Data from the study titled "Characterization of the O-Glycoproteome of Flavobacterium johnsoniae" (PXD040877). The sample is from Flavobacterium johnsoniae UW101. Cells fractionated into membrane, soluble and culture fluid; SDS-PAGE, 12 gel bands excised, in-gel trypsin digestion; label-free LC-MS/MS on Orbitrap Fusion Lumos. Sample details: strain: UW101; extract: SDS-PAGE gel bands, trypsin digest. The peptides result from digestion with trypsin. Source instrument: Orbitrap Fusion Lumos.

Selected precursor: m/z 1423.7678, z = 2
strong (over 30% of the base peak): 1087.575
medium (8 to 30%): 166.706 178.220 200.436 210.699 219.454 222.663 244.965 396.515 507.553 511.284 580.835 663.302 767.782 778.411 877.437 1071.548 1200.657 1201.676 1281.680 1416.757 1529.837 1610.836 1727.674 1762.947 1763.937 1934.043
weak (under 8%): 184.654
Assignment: GTGLVTINGTGISFITNIPLTISNGETR
Assignment confidence: uncertain
Could also be: nothing close
Observed mass: 2845.521 Da
Peak annotations: 663.302 = y6 | 877.437 = y8 +TI | 1087.575 = y10 +PL | 1200.657 = y11 +I | 1762.947 = y16 | 511.284 = b6-H2O | 1763.937 = y16 isotope